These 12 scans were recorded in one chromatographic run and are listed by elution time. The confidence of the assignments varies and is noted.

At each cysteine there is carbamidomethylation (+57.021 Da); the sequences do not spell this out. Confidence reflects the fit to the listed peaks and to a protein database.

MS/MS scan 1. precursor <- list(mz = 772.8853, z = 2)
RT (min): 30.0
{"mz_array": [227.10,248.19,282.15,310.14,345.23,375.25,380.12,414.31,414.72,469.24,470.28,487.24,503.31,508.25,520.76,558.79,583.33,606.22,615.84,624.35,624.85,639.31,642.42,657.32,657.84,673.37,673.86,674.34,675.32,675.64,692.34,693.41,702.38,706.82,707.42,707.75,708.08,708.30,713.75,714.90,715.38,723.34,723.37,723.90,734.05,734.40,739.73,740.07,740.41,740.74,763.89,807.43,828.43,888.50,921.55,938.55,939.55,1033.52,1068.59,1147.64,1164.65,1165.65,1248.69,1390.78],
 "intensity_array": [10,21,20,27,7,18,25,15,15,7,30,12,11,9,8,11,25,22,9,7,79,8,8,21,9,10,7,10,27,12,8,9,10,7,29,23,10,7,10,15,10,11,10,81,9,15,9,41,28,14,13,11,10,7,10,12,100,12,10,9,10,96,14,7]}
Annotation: y3 414.31, y5 642.42, y8 939.55, y8^2 470.28, y9 1068.59, y10 1165.65, y10^2 583.33, b3 380.12, b5 606.22, y8-H2O 921.55, y10-H2O 1147.64, y11-H3PO4 1248.69, y11-H3PO4^2 624.85, y12-H3PO4^2 673.37, b3-H3PO4 282.15, b5-H3PO4 508.25, precursor-H3PO4^2 723.90, precursor-H2O^2 763.89, int PE 227.10
Best candidate: TPT(ph)PEPAEVETR(+6)K(+4)
Reliability: 0.99

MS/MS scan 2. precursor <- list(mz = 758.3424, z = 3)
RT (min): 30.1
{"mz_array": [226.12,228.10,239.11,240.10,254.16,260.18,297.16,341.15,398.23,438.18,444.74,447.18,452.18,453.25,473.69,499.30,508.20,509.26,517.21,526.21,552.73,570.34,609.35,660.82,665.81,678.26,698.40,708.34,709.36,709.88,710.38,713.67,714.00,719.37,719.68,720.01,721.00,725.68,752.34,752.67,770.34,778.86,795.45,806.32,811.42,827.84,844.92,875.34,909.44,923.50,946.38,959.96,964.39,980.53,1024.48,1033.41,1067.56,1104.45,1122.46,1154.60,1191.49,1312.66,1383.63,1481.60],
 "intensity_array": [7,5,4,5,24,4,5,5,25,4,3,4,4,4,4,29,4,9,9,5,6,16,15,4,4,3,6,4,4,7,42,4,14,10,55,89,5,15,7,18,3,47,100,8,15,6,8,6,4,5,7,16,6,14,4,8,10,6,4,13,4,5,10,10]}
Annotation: y6^2 444.74, y7^2 509.26, y12^2 827.84, y10-H3PO4^2 665.81, y12-H3PO4^2 778.86, y13-H3PO4^2 844.92, y14-H3PO4^2 909.44, y15-H3PO4^2 959.96, b2-H2O 239.11, b2-NH3 240.10, b3-NH3 341.15, precursor-H3PO4^3 725.68, precursor-H2O^3 752.34, precursor-NH3^3 752.67
Best candidate: QQTEK(+4)PES(ph)EDEWER(+6)TER(+6)
Reliability: 0.90

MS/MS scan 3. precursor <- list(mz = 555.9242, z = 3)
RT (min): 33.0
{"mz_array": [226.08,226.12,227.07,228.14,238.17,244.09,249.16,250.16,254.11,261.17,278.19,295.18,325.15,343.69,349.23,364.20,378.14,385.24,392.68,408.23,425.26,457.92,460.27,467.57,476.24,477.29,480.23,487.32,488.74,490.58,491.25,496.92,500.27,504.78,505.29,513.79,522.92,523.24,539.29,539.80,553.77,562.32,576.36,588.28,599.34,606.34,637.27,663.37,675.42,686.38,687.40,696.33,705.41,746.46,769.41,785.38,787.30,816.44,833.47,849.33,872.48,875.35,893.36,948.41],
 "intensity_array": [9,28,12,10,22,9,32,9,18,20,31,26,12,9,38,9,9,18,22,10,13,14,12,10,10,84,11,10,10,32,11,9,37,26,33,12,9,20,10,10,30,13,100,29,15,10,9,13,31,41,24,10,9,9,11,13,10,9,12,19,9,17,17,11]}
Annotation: y2 278.19, y3 349.23, y4 477.29, y5 576.36, y6 675.42, y7 746.46, y2-NH3 261.17, b8-H3PO4 893.36
Best candidate: TS(ph)CK(+4)DDEAVVQAPR(+6)
Reliability: 0.55
Alternative assignments: T(ph)SCK(+4)DDEAVVQAPR(+6) - 0.35
Positional isomers that this scan does not fully resolve.

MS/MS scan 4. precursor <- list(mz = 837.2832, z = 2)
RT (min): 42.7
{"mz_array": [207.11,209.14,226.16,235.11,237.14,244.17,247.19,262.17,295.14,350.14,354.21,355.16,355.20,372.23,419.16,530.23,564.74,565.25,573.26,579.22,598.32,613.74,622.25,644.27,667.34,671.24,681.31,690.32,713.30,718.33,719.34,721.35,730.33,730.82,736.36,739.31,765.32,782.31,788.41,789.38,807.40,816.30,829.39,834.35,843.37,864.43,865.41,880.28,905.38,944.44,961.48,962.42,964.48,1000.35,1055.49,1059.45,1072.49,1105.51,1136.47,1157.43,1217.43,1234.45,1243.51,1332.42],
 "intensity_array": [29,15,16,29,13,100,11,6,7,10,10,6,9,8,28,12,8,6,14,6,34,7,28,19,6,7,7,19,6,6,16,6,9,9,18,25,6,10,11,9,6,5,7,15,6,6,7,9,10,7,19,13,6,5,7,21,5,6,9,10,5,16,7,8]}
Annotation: y2 244.17, y3 372.23, y5 598.32, y6 765.32, y10 1157.43, y10^2 579.22, b2 235.11, b3 350.14, y2-H2O 226.16, y3-H2O 354.21, y3-NH3 355.20, y6-H3PO4 667.34, y8-H3PO4 905.38, y10-H3PO4 1059.45, y10-H3PO4^2 530.23, y12-H3PO4^2 671.24, b4-H3PO4 419.16, b7-H3PO4 644.27, b12-H3PO4 1332.42, a2 207.11, int PEQ 355.16
Best candidate: YADS(ph)PGAS(ph)S(ph)PEQPK
Reliability: 0.99

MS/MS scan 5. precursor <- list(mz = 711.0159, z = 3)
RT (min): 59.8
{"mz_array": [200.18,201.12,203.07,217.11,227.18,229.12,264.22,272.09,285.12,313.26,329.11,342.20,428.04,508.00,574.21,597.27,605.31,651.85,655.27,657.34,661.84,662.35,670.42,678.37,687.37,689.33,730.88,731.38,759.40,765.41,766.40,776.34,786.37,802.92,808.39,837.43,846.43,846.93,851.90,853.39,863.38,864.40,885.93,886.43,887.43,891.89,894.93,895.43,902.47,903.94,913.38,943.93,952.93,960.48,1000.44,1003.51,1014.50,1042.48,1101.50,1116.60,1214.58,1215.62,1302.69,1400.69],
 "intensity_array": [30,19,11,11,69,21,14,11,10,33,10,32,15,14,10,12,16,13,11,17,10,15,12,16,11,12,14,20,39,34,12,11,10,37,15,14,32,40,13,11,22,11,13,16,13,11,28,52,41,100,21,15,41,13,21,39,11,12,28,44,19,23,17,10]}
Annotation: y2 264.22, y7 776.34, y8 863.38, y9 1000.44, y10 1101.50, y11 1214.58, y12^2 657.34, y13 1400.69, y16^2 808.39, y17^2 851.90, y18^2 895.43, y19^2 952.93, b2 227.18, b3 342.20, y8-H3PO4 765.41, y9-H3PO4 902.47, y10-H3PO4 1003.51, y11-H3PO4 1116.60, y13-H3PO4 1302.69, y13-H3PO4^2 651.85, y14-H3PO4^2 687.37, y15-H3PO4^2 730.88, y16-H3PO4^2 759.40, y17-H3PO4^2 802.92, y18-H3PO4^2 846.43, y19-H3PO4^2 903.94, y19-H2O^2 943.93, y20-H3PO4^2 960.48, precursor-H3PO4^3 678.37, int ID-CO 201.12, int DS 203.07, int ID 229.12, y15-H3PO4^2 iso1 731.38, y18-H3PO4^2 iso1 846.93
Best candidate: LIDSSGSASVLTHSSSGNS(ph)LK(+4)
Reliability: 0.45
Alternative assignments: LIDSSGSASVLTHSSS(ph)GNSLK(+4) - 0.40; LIDSSGSASVLTHSS(ph)SGNSLK(+4) - 0.10
Positional isomers that this scan does not fully resolve.

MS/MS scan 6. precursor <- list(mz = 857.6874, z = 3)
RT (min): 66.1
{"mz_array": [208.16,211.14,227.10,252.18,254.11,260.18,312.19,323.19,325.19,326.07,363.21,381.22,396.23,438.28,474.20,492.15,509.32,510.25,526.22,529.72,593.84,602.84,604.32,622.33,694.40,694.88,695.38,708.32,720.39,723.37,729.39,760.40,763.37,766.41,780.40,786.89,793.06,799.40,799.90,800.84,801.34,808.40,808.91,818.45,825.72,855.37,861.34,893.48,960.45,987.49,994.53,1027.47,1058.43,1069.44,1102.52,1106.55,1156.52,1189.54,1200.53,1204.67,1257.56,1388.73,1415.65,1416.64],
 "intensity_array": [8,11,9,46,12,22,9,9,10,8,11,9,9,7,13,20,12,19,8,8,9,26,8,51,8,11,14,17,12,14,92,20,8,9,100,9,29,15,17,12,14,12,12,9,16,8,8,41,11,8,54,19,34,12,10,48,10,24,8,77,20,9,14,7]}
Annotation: y3 325.19, y4 438.28, y5 509.32, y7 729.39, y9 987.49, y10 1102.52, y11 1189.54, y13 1415.65, y13^2 708.32, b7 861.34, y19-NH3^2 1069.44, b7-H3PO4 763.37, b9-H3PO4 1058.43, b9-H3PO4^2 529.72
Best candidate: S(ph)R(+6)SESDLS(ph)QPESDEEGYALSGR(+6)
Reliability: 0.35
Alternative assignments: SR(+6)SES(ph)DLS(ph)QPESDEEGYALSGR(+6) - 0.30; SR(+6)S(ph)ESDLS(ph)QPESDEEGYALSGR(+6) - 0.20
Positional isomers that this scan does not fully resolve.

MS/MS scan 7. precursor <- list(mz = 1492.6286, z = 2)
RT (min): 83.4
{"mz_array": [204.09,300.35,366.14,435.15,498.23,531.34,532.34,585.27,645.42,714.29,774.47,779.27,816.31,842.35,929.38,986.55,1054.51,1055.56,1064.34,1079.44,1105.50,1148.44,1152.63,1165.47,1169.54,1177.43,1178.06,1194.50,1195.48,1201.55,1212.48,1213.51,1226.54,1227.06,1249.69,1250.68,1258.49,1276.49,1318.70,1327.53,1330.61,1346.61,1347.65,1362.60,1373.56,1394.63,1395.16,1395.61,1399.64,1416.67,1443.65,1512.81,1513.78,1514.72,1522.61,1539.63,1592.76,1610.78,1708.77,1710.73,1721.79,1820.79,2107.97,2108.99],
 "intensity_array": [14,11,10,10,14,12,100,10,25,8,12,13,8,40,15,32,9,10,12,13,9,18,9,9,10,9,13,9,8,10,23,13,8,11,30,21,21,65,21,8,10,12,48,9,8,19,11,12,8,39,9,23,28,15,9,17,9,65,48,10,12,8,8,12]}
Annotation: y5 532.34, y6 645.42, y7 774.47, y9 986.55, y12 1347.65, y15 1708.77, b4 435.15, b7 779.27, b11 1148.44, b12 1276.49, b13 1373.56, y10-H3PO4 1055.56, y11-H3PO4 1152.63, y12-H3PO4 1249.69, y12-NH3 1330.61, y13-H3PO4 1416.67, y15-H3PO4 1610.78, y20-H3PO4 2107.97, y20-H3PO4^2 1054.51, y23-H3PO4^2 1226.54, b12-H2O 1258.49, b15-H3PO4 1539.63, precursor-H3PO4^2 1443.65, int PSGQQ 498.23, y20-H3PO4 iso1 2108.99
Best candidate: M(ox)AESPCSPSGQQPPS(ph)PPS(ph)PDELPANVK(+4)
Reliability: 0.99

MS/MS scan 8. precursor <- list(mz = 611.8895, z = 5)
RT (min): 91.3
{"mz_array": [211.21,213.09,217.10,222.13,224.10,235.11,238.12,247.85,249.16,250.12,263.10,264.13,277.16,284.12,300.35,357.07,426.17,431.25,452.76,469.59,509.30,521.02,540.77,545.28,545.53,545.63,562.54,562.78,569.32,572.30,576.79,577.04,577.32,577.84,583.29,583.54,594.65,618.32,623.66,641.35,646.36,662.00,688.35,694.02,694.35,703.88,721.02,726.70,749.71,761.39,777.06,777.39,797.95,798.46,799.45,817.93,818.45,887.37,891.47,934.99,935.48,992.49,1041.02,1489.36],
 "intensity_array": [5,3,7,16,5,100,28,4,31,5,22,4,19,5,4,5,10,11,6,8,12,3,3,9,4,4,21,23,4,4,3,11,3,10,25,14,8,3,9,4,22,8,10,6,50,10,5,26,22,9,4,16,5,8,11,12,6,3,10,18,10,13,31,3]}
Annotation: y5 641.35, y7^2 452.76, y8^2 509.30, y9^2 577.84, y10^2 646.36, y10^3 431.25, y11^2 703.88, y11^3 469.59, y12^2 761.39, y13^2 817.93, y13^3 545.63, y14^2 891.47, y14^3 594.65, y15^2 934.99, y15^3 623.66, y16^2 992.49, y16^3 662.00, y17^2 1041.02, y17^3 694.35, y18^3 726.70, b2 263.10, b3 426.17, y4-NH3^2 264.13, y9-NH3^2 569.32, a2 235.11, int PD 213.09, int YL-CO 249.16, int YL 277.16
Best candidate: DFYLATS(ph)PPDSFLDDHHLTR(+6)PHPER(+6)
Reliability: 0.85
Alternative assignments: DFYLAT(ph)SPPDSFLDDHHLTR(+6)PHPER(+6) - 0.15
Positional isomers that this scan does not fully resolve.

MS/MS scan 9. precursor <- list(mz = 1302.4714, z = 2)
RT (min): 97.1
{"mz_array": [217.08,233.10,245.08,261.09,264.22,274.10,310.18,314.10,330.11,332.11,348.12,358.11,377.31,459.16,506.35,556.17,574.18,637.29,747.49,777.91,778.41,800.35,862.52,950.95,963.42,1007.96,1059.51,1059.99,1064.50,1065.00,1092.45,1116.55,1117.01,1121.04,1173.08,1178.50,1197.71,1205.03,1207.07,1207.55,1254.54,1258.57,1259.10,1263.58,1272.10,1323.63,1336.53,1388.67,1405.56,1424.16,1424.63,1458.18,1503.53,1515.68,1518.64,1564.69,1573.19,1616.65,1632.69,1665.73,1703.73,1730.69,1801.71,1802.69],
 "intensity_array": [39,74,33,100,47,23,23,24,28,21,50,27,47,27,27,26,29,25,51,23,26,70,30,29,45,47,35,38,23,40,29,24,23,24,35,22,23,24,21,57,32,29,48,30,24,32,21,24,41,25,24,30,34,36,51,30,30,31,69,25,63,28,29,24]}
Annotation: y2 310.18, b2 261.09, y5-H3PO4 637.29, y6-H3PO4 800.35, y7-H3PO4 963.42, y8-H3PO4 1092.45, y10-H3PO4 1336.53, y11-H3PO4 1503.53, y14-H3PO4 1801.71, b3-H2O 358.11, b5-H2O 574.18, a2 233.10, a3 348.12, int DES-H2O 314.10, int DES 332.11
Best candidate: EMDESLANLS(ph)EDEYYS(ph)EEER(+6)
Reliability: 0.90

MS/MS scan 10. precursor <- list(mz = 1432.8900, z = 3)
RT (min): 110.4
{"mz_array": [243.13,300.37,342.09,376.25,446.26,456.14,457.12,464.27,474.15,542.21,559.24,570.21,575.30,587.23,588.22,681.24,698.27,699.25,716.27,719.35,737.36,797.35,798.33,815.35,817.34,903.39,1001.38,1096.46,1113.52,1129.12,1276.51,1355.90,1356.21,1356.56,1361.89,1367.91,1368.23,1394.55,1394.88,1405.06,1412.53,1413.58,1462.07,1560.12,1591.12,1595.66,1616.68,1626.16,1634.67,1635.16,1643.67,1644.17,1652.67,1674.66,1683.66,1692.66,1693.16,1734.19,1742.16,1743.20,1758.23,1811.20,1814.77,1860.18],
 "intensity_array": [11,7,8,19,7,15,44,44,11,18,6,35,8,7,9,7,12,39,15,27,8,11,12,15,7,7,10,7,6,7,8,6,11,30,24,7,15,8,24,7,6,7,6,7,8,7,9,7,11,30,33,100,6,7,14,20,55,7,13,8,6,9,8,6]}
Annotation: y4 464.27, y7 817.34, b4 474.15, b5 587.23, b6 716.27, b7 815.35, y4-H2O 446.26, y5-H2O 575.30, y7-H3PO4 719.35, y9-H3PO4 1001.38, y24-H3PO4^2 1405.06, y29-H3PO4^2 1692.66, b3-NH3 342.09, b4-H2O 456.14, b4-NH3 457.12, b5-NH3 570.21, b6-H2O 698.27, b6-NH3 699.25, b7-H2O 797.35, b27-NH3^2 1591.12, a5 559.24, int LE 243.13, y29-H3PO4^2 iso1 1693.16
Best candidate: QDDDLEVPAYEDIFR(+6)DEEEDEEHSGNDS(ph)DGS(ph)EPSEK(+4)
Reliability: 0.70
Alternative assignments: QDDDLEVPAYEDIFR(+6)DEEEDEEHS(ph)GNDSDGS(ph)EPSEK(+4) - 0.10; none of these - 0.20
Positional isomers that this scan does not fully resolve.

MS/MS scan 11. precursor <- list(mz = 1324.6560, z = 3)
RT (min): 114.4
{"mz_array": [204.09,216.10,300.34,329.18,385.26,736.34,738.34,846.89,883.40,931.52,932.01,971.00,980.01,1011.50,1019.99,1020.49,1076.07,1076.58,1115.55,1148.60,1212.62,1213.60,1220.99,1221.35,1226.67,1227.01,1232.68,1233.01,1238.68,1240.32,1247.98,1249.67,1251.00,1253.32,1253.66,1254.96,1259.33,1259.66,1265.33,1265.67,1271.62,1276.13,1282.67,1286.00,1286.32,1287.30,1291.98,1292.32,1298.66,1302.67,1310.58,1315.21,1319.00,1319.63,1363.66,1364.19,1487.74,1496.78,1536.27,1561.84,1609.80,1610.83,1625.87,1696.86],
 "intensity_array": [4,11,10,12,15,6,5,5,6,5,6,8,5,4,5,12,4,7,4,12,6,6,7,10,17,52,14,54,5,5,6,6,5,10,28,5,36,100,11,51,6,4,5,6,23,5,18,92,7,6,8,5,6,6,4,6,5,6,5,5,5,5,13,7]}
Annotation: y3 385.26, y6 736.34, y7 883.40, y8 1011.50, y10 1271.62, y16^2 1019.99, b2 216.10, b3 329.18, b10 1148.60, y16-H3PO4^2 971.00, y18-H3PO4^2 1076.07, b15-H3PO4 1625.87, b26-H2O^2 1536.27, b27-H2O^2 1609.80, precursor-H3PO4^3 1291.98, y16^2 iso1 1020.49, y18-H3PO4^2 iso1 1076.58
Best candidate: TNILQYASTRPPTLS(ph)PIPHIPRS(ph)PYKFPSS(ph)PLR
Reliability: 0.70
Alternative assignments: TNILQYASTRPPTLS(ph)PIPHIPRS(ph)PYKFPS(ph)SPLR - 0.10; none of these - 0.20
Positional isomers that this scan does not fully resolve.

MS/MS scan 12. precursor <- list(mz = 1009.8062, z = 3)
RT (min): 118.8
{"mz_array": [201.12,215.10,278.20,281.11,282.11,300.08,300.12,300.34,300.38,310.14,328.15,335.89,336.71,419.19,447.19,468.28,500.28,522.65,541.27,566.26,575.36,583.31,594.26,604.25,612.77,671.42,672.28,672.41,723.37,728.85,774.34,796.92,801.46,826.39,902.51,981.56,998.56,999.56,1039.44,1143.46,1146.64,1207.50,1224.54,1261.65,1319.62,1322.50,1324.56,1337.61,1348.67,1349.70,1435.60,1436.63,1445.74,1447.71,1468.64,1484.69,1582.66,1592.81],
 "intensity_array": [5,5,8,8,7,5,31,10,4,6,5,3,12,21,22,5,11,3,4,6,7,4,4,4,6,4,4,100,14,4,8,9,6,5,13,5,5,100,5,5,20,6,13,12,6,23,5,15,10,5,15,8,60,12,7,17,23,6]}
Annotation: y2 278.20, y5 575.36, y6 672.41, y6^2 336.71, y7 801.46, y8 902.51, y9 999.56, y9^2 500.28, y10 1146.64, y11 1261.65, y12 1348.67, y13 1445.74, y13^2 723.37, y14 1592.81, y14^2 796.92, b4 468.28, b5 583.31, b7 826.39, b10^2 604.25, b11 1322.50, b12 1435.60, b13 1582.66, y9-H2O 981.56, b11-H3PO4 1224.54, b11-H3PO4^2 612.77, b12-H3PO4 1337.61, b13-H3PO4 1484.69, int SL 201.12, int DV 215.10, int PSD 300.12, int PTE-H2O 310.14, int PTE 328.15, int FPSD 447.19
Best candidate: K(+4)TSFDQDS(ph)DVDIFPSDFPTEPPSLPR(+6)
Reliability: 0.99

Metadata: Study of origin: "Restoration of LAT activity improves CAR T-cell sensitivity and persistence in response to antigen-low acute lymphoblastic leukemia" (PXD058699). Derived from Homo sapiens. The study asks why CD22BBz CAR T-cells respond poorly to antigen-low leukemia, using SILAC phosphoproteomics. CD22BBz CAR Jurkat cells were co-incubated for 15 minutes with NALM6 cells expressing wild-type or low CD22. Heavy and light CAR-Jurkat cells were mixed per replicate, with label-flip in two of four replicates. Experimental condition: strain: Jurkat (CD22BBz CAR clone) co-incubated with NALM6; material: cells; time: 15 min co-incubation; extract: phosphopeptides (TiO2 and Fe-NTA enrichment); fraction: high pH fraction 6. The proteins were cleaved with trypsin. Data were collected with HCD fragmentation on Q Exactive HF-X.